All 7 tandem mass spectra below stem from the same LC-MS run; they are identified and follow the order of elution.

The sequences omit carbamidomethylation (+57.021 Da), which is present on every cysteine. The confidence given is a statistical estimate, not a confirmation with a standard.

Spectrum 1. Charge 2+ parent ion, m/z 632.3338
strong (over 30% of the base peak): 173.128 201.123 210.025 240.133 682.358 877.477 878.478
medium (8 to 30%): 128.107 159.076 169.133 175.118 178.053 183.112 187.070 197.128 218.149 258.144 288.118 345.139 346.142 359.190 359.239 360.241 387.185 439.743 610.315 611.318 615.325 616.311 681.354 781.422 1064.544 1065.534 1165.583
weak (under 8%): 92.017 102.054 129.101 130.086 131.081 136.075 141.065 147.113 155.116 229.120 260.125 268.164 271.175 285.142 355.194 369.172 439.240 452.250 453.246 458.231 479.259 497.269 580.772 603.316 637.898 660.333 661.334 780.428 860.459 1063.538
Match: VTGEPVAGTAYAK
Probability: 99%
Alternative assignments: none found
Matched intensity: 39%; Protein match: Uncharacterized protein (RAM_06030, A0A9R0NSA1); Residues the ladder does not order: V1-T2, G8-T9, A10-Y11
Peak assignments: 147.113 (y1), 218.149 (y2), 452.250 (y4), 610.315 (y6), 681.354 (y7), 780.428 (y8), 877.477 (y9), 439.240 (y9++), 1063.538 (y11), 201.123 (b2), 258.144 (b3), 387.185 (b4), 129.101 (y1-H2O), 130.086 (y1-NH3), 183.112 (b2-H2O), 240.133 (b3-H2O), 369.172 (b4-H2O), 173.128 (a2), 359.190 (a4), 268.164 (internal PVA), 288.118 (internal TGE), 497.269 (internal PVAGTA), 102.054 (immonium E), 136.075 (immonium Y)

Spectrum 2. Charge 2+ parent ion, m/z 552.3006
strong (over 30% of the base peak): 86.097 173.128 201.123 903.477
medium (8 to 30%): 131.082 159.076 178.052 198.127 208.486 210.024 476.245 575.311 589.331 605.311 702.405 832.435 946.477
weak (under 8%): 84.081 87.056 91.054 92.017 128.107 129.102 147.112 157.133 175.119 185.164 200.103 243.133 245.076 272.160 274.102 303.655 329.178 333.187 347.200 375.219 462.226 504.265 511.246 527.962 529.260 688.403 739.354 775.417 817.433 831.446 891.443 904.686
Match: SIAGGLTEVEK
Probability: 99%
Alternative assignments: none found
Matched intensity: 59%; Protein match: Trans-hexaprenyltranstransferase (RAM_02755, A0A9R0U5Z7); Residues the ladder does not order: S1-I2, G5-L6, V9-E10
Peak assignments: 147.112 (y1), 375.219 (y3), 504.265 (y4), 605.311 (y5), 775.417 (y7), 832.435 (y8), 903.477 (y9), 201.123 (b2), 272.160 (b3), 329.178 (b4), 129.102 (y1-H2O), 173.128 (a2), 84.081 (immonium K-NH3), 86.097 (immonium L/I)

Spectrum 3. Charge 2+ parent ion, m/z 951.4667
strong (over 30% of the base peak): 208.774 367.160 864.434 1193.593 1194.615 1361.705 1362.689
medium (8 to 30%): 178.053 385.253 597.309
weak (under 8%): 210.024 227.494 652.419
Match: SSPGPDPAPEDEAPAVPIR
Probability: 90%
Alternative assignments: none found
Matched intensity: 70%; Protein match: Condensation domain-containing protein involved in non-ribosomal peptide synthesis (RAM_31965, A0A9R0P1Z3); Residues the ladder does not order: P3-D6, P7-A8, P9-A13, P14-V16, P17-R19
Peak assignments: 385.253 (y3), 652.419 (y6), 1193.593 (y11), 597.309 (y11++), 1361.705 (y13), 864.434 (y17++), 367.160 (internal PGPD)

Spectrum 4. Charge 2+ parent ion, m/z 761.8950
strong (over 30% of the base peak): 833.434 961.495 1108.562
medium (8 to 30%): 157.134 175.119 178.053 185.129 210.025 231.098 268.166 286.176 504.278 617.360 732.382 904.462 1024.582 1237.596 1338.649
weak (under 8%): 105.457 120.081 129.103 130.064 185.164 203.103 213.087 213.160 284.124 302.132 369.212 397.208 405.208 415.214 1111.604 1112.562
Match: LATEFGATDIVTER
Probability: 99%
Alternative assignments: none found
Matched intensity: 84%; Protein match: Threonine dehydrogenase and related Zn-dependent dehydrogenase (RAM_18960, A0A9R0NX71); Residues the ladder does not order: L1-A2, T12-E13
Peak assignments: 175.119 (y1), 405.208 (y3), 504.278 (y4), 617.360 (y5), 732.382 (y6), 833.434 (y7), 904.462 (y8), 961.495 (y9), 1108.562 (y10), 1237.596 (y11), 1338.649 (y12), 185.129 (b2), 286.176 (b3), 415.214 (b4), 268.166 (b3-H2O), 397.208 (b4-H2O), 157.134 (a2), 185.164 (internal IV-CO), 203.103 (internal TE-CO), 213.087 (internal TE-H2O), 213.160 (internal IV), 231.098 (internal TE), 284.124 (internal ATE-H2O), 302.132 (internal ATE), 120.081 (immonium F)

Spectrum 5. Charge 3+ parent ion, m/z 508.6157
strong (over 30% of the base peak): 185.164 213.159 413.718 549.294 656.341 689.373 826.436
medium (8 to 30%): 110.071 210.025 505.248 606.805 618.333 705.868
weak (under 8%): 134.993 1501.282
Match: LVVDTGLHALGWSR
Probability: 99%
Alternative assignments: none found
Matched intensity: 95%; Protein match: DUF885 domain-containing protein (RAM_15115, A0A9R0NVR3); Residues the ladder does not order: T5-L7, G11-R14
Peak assignments: 505.248 (y4), 618.333 (y5), 689.373 (y6), 826.436 (y7), 413.718 (y7++), 549.294 (y10++), 606.805 (y11++), 656.341 (y12++), 705.868 (y13++), 213.159 (b2), 185.164 (a2), 110.071 (immonium H)

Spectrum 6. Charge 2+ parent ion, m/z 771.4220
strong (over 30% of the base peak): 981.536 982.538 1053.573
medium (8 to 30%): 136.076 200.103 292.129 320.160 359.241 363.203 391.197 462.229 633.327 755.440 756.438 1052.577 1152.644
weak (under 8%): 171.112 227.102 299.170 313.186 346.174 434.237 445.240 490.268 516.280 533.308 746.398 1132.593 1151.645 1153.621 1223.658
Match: VGYAVAPEPIADALR
Probability: 90%
Alternative assignments: none found
Matched intensity: 44%; Protein match: Aromatic amino acid aminotransferase (pat, A0A9R0NQJ1); Residues the ladder does not order: V1-Y3, P7-E8, P9-D12, A13-R15
Peak assignments: 359.241 (y3), 755.440 (y7), 981.536 (y9), 1052.577 (y10), 1151.645 (y11), 320.160 (b3), 391.197 (b4), 490.268 (b5), 434.237 (y8-NH3++), 363.203 (a4), 292.129 (internal GYA), 136.076 (immonium Y)

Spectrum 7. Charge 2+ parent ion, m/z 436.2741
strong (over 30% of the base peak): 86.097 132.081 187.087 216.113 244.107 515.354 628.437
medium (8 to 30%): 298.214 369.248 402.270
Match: GWLLAALK
Probability: 90%
Alternative assignments: none found
Matched intensity: 80%; Protein match: Homoserine dehydrogenase (RAM_40040, A0A9R0P565); Residues the ladder does not order: G1-W2, A5-K8
Peak assignments: 402.270 (y4), 515.354 (y5), 628.437 (y6), 244.107 (b2), 216.113 (a2), 298.214 (internal LLA), 369.248 (internal LLAA), 86.097 (immonium L/I)

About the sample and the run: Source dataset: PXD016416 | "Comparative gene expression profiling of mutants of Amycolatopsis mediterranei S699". The sample was obtained from Amycolatopsis mediterranei S699. Proteome profiling compares wild type Amycolatopsis mediterranei S699 with the mutant DCO#34, which produces 24-desmethylrifamycin B, at 42 h and 96 h of growth to study how rifamycin and its analog are made. A strain that does not produce the analog serves as negative control. The sample: material: cells. Proteins were proteolysed with trypsin. The data come from Q Exactive.